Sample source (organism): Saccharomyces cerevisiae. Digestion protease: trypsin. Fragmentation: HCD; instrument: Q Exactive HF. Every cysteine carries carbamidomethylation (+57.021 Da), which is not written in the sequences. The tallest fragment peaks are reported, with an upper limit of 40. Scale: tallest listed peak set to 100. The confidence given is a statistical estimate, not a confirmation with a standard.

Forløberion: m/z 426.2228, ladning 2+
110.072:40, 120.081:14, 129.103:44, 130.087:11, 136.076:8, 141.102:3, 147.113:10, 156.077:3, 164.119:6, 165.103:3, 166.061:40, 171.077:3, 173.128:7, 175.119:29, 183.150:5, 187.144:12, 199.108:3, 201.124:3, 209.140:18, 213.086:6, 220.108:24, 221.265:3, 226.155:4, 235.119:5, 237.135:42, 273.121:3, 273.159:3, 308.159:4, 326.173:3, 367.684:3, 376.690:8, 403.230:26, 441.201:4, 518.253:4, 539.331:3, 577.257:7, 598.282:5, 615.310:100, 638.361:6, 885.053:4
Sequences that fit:
1. VHPDIDR - 99%
Modifications: none; Formula: C36H58N12O12; Calculated mass: 850.4297 Da; Precursor error: +1.6 ppm; Share of listed intensity explained: 57%; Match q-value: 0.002; Protein: Eukaryotic translation initiation factor 6 (TIF6, Q12522); Organism: Saccharomyces cerevisiae; Precursor neutral mass: 850.431 Da; Termini: one end was not made by the enzyme; Residues whose order the peaks leave open: I5-D6
Annotation:
- immonium H, 110.072
- y1, 175.119
- a2, 209.140
- PD internal, 213.086
- HP internal, 235.119
- b2, 237.135
- y2-NH3, 273.121
- y5^2, 308.159
- PDI internal, 326.173
- y6-H2O^2, 367.684
- y6^2, 376.690
- y3, 403.230
- PDID internal, 441.201
- y4, 518.253
- y5-NH3, 598.282
- y5, 615.310